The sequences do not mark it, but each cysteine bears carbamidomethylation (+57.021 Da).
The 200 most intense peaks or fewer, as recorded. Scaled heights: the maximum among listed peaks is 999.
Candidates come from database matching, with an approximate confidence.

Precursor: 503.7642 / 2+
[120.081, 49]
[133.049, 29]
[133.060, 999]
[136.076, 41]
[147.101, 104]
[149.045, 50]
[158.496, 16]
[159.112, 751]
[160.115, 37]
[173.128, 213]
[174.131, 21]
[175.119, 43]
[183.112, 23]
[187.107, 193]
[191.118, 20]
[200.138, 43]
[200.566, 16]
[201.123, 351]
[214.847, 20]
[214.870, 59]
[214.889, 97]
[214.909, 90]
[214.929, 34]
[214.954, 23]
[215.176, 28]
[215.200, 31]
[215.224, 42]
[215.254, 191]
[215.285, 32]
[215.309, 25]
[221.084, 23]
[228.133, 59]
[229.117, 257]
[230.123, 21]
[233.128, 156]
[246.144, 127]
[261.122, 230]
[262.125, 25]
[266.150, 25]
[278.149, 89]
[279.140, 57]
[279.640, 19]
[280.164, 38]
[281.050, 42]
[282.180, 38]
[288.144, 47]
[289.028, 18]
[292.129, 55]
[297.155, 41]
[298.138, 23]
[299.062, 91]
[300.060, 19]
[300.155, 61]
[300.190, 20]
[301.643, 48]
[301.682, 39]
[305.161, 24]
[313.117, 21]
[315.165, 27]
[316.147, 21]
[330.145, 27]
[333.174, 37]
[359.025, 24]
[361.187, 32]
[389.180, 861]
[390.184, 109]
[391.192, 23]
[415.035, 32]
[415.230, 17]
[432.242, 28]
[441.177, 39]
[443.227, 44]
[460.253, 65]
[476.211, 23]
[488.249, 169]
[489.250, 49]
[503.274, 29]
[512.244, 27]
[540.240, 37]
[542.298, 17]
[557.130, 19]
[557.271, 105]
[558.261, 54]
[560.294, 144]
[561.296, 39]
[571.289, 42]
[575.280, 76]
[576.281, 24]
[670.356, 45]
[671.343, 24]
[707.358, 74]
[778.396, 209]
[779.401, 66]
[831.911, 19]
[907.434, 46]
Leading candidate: VEAFGAAWR
Certainty: probable
Could also be: none
Modifications: none
Chemical formula: C47H67N13O12
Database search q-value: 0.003
Protein match: Mucin-2 (Fcgbpl1, E9PVG8)
Neutral mass: 1005.514 Da
Specificity: one end was not made by the enzyme
Explained peaks: 201.12 (a2); 229.12 (b2); 778.40 (y7); 560.29 (y5); 557.27 (b6-H2O); 575.28 (b6); 707.36 (y6); 779.40 (y7 iso1); 300.16 (b3); 120.08 (imm F); 907.43 (y8); 175.12 (y1); 561.30 (y5 iso1); 576.28 (b6 iso1); 230.12 (b2 iso1)

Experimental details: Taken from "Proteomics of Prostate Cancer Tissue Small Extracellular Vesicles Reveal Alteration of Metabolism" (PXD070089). organism=Mus musculus. The sample: material: prostate tissue small extracellular vesicles; extract: ultracentrifugation with iodixanol density cushion. The enzyme used for digestion was trypsin. Instrument: Q Exactive HF (fragmentation by HCD).